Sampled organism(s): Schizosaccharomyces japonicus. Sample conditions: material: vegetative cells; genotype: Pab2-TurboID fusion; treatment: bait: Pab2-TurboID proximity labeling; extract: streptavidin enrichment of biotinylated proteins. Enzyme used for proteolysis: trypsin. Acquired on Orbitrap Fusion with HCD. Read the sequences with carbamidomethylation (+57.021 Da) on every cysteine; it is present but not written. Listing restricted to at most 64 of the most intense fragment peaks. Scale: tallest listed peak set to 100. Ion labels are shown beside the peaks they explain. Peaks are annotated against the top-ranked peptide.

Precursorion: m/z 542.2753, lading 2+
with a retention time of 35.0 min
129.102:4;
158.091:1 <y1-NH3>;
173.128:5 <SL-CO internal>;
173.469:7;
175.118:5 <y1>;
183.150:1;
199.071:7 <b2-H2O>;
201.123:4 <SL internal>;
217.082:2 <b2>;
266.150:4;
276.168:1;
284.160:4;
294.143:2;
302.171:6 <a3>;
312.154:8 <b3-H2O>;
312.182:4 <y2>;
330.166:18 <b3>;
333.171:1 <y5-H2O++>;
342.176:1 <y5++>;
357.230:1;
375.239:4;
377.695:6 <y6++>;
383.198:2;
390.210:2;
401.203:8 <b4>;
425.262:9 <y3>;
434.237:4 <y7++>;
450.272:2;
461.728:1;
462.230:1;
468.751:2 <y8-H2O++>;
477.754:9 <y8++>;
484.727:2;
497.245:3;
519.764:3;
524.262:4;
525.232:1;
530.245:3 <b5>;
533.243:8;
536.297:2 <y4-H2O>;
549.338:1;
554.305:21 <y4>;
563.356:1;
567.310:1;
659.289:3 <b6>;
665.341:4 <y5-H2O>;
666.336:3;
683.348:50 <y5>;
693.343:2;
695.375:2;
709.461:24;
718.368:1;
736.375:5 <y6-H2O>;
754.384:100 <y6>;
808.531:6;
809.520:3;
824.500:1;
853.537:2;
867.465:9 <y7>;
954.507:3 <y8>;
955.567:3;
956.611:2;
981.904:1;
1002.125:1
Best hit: (+42.01)-SSLAEELHR (almost certain)
Matched intensity: 72%; Bond coverage: 8 of 8